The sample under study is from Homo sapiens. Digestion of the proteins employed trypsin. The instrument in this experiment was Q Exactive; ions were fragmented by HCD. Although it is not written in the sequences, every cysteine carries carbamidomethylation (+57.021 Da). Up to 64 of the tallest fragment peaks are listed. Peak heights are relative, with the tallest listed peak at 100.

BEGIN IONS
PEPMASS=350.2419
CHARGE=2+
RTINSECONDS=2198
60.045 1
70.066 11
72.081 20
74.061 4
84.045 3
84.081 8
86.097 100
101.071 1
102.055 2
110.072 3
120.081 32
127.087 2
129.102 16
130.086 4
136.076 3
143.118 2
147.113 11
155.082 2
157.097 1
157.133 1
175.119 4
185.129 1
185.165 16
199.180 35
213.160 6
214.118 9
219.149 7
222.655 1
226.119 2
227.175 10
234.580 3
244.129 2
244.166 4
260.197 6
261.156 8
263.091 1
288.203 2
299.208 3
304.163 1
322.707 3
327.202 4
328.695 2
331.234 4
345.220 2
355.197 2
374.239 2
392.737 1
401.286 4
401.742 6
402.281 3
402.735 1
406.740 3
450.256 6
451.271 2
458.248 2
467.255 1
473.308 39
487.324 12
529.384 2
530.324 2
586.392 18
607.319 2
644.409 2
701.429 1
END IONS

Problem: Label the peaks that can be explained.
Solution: 147.113: y1+ +K; 260.197: y2+ +L; 331.234: y3+ +A; 473.308: y5+ +AA; 586.392: y6+ +L; 227.175: b2+ +LL; 129.102: y1-H2O+; 130.086: y1-NH3+; 199.180: a2+; 157.133: internal LA-CO; 185.129: internal LA; 214.118: internal AAA; 327.202: internal LAAA; 84.081: Imm-K-NH3; 86.097: Imm-L/I

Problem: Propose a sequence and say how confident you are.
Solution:
* LLAAALK (95%)

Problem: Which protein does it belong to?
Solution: Transducin beta-like protein 2 (TBL2, Q9Y4P3), residues 81 to 87 (shared; other genes: 1).

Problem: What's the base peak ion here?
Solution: Ion Imm-L/I is the peak at m/z 86.097: the immonium ion of leucine or isoleucine.

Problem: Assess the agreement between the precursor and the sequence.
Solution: From the calculated m/z, 350.2418, an error of +0.3 ppm follows.

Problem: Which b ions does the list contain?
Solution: b2.